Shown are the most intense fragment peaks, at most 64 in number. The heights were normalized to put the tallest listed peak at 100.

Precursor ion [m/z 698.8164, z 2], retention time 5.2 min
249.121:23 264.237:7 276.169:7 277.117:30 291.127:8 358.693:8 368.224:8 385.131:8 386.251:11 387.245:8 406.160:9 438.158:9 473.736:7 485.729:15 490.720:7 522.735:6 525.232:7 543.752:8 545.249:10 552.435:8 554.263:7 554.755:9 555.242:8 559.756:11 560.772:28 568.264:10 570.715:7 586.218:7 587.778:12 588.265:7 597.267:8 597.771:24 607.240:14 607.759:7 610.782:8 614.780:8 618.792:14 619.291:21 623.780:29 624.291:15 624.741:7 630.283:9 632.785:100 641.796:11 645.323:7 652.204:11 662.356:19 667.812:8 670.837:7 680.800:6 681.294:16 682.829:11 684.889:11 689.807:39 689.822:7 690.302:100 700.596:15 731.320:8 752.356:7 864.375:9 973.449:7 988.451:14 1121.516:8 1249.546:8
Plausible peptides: {"FEEKKEEEGSAN": 0.99}
Formula: C58H89N15O25; Theoretical neutral mass: 1395.6154 Da; Precursor error: +2.0 ppm; Intensity explained: 44%; Cleavages seen: 7 of 11; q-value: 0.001; Organism: Mus musculus
Peak labels:
precursor-NH3(2+): 690.302
b11(2+): 632.785
precursor-H2O(2+): 689.807
b2: 277.117
b11-H2O(2+): 623.780
a2: 249.121
b5: 662.356
b3: 406.160
y3: 291.127
b10(2+): 597.267
y11: 1249.546
y9-H2O: 973.449
b10-H2O(2+): 588.265
b5-NH3: 645.323

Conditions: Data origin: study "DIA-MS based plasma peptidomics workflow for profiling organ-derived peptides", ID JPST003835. Material from Mus musculus was analysed. No protease step here; the peptides were measured undigested. Acquisition instrument: timsTOF HT.